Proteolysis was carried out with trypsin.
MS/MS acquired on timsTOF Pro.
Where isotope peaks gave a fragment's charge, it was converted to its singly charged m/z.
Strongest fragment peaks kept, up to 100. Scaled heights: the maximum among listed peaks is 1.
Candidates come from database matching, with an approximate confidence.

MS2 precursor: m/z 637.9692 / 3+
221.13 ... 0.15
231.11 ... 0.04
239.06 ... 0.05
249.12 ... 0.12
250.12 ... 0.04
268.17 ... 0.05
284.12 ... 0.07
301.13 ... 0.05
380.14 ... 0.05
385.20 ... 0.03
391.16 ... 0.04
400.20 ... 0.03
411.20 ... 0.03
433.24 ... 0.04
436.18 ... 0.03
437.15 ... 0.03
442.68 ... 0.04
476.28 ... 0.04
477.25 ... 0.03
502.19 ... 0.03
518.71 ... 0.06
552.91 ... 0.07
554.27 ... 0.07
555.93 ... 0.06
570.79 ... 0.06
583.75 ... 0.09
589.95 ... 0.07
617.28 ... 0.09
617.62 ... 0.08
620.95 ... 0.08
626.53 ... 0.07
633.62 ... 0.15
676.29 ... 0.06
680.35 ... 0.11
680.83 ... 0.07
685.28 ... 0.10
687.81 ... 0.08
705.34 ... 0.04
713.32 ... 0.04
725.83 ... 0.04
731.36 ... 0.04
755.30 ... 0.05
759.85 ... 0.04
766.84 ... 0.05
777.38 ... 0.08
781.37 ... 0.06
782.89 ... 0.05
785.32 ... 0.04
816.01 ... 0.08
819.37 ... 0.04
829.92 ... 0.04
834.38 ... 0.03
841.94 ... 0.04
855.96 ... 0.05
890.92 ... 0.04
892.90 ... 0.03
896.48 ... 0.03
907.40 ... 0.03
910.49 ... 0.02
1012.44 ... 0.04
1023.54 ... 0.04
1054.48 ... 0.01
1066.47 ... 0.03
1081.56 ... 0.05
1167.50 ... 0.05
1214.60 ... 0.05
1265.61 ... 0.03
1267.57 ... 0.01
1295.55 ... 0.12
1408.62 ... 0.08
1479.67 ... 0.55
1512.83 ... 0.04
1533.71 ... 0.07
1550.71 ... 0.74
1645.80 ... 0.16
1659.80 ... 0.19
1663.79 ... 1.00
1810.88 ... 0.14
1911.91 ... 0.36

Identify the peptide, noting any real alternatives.
TFIAALEHC[Carbamidomethyl]RENAHDK (90%)

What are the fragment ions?
221.13 a2, 231.11 b2-18, 249.12 b2, 433.24 b4, 583.75 y9^2, 713.32 y6, 766.84 y13-18^2, 1012.44 y8-17, 1295.55 y10, 1408.62 y11, 1479.67 y12, 1550.71 y13, 1645.80 y14-18, 1663.79 y14, 1810.88 y15, 1911.91 p